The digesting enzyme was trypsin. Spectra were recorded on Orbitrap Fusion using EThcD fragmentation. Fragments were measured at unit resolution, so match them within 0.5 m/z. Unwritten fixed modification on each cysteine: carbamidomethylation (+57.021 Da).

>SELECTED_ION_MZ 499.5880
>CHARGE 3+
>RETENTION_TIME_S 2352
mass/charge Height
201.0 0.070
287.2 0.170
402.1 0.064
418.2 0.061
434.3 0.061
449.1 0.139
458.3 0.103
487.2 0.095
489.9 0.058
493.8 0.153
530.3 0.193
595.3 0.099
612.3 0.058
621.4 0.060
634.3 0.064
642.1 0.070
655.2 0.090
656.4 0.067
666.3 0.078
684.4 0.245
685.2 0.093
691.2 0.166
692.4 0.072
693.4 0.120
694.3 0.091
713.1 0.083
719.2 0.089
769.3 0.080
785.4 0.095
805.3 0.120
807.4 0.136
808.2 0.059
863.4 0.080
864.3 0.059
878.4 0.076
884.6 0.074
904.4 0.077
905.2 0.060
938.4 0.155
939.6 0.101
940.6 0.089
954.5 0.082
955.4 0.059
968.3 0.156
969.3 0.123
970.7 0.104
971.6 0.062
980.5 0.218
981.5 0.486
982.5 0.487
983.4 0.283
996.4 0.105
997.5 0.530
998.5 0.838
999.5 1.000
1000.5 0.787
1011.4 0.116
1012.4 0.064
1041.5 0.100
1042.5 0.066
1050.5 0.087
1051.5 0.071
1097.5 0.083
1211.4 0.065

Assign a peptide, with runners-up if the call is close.
1. QIIDFGNYEGGRK	very high, 99%

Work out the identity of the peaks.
{"z2": 287.2, "c4": 487.2, "z5": 530.3, "c5": 634.3, "c12++": 684.4, "c6": 691.2, "z6": 693.4, "c7": 805.3, "z7": 807.4, "z9": 1011.4, "c9": 1097.5, "c11": 1211.4}

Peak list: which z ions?
z2, z5, z6, z7 and z9.